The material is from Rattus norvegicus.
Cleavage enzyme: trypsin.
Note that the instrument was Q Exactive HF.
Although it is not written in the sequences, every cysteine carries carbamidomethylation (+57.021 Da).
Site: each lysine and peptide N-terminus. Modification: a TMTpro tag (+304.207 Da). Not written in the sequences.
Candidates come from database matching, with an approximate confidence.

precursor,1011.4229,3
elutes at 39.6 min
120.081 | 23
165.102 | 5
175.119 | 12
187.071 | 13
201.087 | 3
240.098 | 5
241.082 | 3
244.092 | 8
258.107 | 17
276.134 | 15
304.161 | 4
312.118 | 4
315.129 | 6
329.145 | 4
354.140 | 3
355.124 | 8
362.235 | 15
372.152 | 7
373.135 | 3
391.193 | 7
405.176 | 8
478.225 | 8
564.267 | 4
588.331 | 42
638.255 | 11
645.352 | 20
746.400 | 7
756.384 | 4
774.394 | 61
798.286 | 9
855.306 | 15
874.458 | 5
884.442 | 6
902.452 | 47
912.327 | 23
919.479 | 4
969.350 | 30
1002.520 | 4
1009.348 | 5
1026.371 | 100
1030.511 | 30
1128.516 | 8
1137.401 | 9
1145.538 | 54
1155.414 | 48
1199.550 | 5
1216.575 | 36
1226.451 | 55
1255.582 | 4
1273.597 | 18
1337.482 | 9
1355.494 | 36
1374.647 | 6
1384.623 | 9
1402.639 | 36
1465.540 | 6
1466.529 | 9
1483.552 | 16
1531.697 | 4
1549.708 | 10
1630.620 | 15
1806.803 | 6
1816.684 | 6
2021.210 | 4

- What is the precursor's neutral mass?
  That works out to 3031.247 Da: (m/z − 1.00728) × 3.

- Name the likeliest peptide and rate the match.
  GPEGEQQDAGEFQEAEGGGGCCSSER [99%]

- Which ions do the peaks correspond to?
  - y10, 1026.371
- b5, 774.394
- y12, 1226.451
- b8, 1145.538
- y11, 1155.414
- b6, 902.452
- b3, 588.331
- b9, 1216.575
- b11, 1402.639
- y13, 1355.494
- b7, 1030.511
- y9, 969.350
- y8, 912.327
- Imm-F, 120.081
- b4, 645.352
- b10, 1273.597
- int(EQ), 258.107
- y14, 1483.552
- b1, 362.235
- y15, 1630.620
- int(FQ), 276.134
- y7, 855.306
- int(EG), 187.071
- y1, 175.119
- y5, 638.255
- b12, 1549.708
- y13-H2O, 1337.482
- b11-H2O, 1384.623
- y6, 798.286
- y11-H2O, 1137.401
- y14-NH3, 1466.529
- int(EFQ), 405.176
- int(QD), 244.092
- y4, 478.225
- b8-NH3, 1128.516
- a5, 746.400
- int(QQD), 372.152
- y3, 391.193
- b14, 1806.803
- y17, 1816.684
- y14-H2O, 1465.540
- a11, 1374.647
- b6-H2O, 884.442
- int(GEQ), 315.129
- int(EQ-H2O), 240.098
- a6, 874.458
- b9-NH3, 1199.550
- y10-NH3, 1009.348
- b5-H2O, 756.384
- b12-H2O, 1531.697
- b10-H2O, 1255.582
- y2, 304.161
- int(QEA), 329.145
- a7, 1002.520
- int(EA), 201.087
- int(DAGE), 373.135